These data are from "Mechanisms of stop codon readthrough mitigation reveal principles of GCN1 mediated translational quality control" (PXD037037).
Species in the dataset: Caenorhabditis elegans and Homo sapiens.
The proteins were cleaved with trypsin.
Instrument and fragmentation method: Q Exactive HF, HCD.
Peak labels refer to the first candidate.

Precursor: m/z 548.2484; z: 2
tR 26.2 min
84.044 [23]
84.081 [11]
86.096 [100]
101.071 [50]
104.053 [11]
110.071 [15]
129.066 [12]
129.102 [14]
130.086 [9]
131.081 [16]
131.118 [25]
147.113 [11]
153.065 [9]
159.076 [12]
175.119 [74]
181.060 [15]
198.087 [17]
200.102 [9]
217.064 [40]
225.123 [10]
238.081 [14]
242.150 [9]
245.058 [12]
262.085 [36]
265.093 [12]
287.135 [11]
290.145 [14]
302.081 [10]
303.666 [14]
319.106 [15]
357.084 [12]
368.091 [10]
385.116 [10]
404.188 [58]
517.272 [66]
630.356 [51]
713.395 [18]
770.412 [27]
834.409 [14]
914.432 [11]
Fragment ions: 175.12 [y1+] | 290.15 [y2+] | 404.19 [y3+] | 517.27 [y4+] | 630.36 [y5+] | 834.41 [y7+] | 262.09 [b2+] | 319.11 [b3+] | 713.40 [y6-CH4SO+] | 770.41 [y7-CH4SO+] | 198.09 [b2-CH4SO+] | 245.06 [b2-NH3+] | 302.08 [b3-NH3+] | 86.10 [immonium L/I] | 104.05 [immonium M]
Proposed peptide: M[+15.9949]NGM[+15.9949]LLNDR, probability 99%
Mass error: -2.4 ppm
Intensity explained: 57%
Cleavages seen: 7 of 8
Measured neutral mass: 1094.482 Da